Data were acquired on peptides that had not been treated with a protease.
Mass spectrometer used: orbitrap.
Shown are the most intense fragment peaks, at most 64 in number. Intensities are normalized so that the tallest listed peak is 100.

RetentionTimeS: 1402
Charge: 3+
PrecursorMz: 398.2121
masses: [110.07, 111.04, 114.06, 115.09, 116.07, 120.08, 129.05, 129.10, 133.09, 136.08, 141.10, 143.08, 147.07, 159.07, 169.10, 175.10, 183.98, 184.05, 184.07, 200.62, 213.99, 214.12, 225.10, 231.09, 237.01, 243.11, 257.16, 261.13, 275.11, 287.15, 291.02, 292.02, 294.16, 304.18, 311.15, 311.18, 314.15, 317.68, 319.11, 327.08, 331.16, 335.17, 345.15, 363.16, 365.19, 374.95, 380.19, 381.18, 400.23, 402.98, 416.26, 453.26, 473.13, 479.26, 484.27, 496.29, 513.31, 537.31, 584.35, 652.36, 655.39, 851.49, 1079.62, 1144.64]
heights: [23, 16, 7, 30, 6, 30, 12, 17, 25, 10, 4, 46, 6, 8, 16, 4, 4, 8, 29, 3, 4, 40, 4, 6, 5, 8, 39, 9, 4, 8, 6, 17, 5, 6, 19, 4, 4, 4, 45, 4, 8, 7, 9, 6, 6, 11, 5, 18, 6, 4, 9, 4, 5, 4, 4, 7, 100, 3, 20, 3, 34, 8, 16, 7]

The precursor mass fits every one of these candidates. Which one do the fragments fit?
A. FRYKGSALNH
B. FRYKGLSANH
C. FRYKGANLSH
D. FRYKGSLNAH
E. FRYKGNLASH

The peptide is FRYKGNLASH (E).

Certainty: 99%
Peak assignments:
y4^2+ 214.12
F immonium 120.08
H immonium 110.07
Y immonium 136.08
b2-NH3 287.15
y2 243.11
b2 304.18
y2-H2O 225.10
y3 314.15
b5-H2O^2+ 317.68
b5 652.36